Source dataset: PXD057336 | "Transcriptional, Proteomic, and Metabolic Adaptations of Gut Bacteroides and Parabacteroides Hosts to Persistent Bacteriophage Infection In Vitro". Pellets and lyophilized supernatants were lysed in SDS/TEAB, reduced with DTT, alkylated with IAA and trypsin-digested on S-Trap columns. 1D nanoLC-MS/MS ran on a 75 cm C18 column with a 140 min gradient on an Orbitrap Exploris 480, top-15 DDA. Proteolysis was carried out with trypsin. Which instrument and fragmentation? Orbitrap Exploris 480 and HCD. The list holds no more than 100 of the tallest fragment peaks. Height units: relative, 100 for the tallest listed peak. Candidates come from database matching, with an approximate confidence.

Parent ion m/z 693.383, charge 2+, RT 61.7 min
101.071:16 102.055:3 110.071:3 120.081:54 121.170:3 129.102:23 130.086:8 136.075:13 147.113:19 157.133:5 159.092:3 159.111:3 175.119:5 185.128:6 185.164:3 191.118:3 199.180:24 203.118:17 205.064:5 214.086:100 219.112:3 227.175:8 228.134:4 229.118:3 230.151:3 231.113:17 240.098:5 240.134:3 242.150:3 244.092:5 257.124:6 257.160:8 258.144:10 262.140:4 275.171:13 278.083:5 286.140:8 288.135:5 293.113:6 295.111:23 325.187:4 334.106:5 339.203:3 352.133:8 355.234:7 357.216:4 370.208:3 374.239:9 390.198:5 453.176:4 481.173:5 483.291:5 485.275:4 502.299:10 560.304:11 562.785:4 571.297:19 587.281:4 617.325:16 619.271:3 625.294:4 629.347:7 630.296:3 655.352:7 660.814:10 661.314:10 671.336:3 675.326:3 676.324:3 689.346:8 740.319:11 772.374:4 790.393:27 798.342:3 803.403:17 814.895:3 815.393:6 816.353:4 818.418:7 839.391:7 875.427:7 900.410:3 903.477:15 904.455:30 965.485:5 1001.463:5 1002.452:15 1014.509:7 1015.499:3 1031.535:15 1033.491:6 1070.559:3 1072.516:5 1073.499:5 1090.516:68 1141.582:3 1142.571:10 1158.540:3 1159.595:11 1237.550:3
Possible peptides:
* LIQQITEGIQDK - 99%
Matched intensity: 27%
Backbone bonds with an ion: 9 of 11
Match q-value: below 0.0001
Observed mass: 1384.751 Da
Stretches of unproven order: G8-I9
Peak assignments: 790.393 y7 | 199.180 a2 | 129.102 y1-H2O | 571.297 y10-H2O^2+ | 147.113 y1 | 101.071 immonium Q | 903.477 y8 | 1031.535 y9 | 560.304 y5 | 1159.595 y10 | 1142.571 y10-NH3 | 227.175 b2 | 130.086 y1-NH3 | 689.346 y6 | 355.234 b3 | 1014.509 y9-NH3 | 483.291 b4 | 390.198 y3 | 485.275 y4-H2O | 262.140 y2 | 370.208 int(IQQ) | 1141.582 y10-H2O | 671.336 y6-H2O | 102.055 immonium E
Likely interfering peptide: FM[Oxidation]GETWDQVQK/2 at m/z 692.81, with 275.171 y2 | 295.111 b2 | 352.133 b3 | 374.239 y3 | 481.173 b4 | 502.299 y4 | 617.325 y5 | 803.403 y6 | 904.455 y7 | 1033.491 y8 | 1090.516 y9 | 1237.550 y10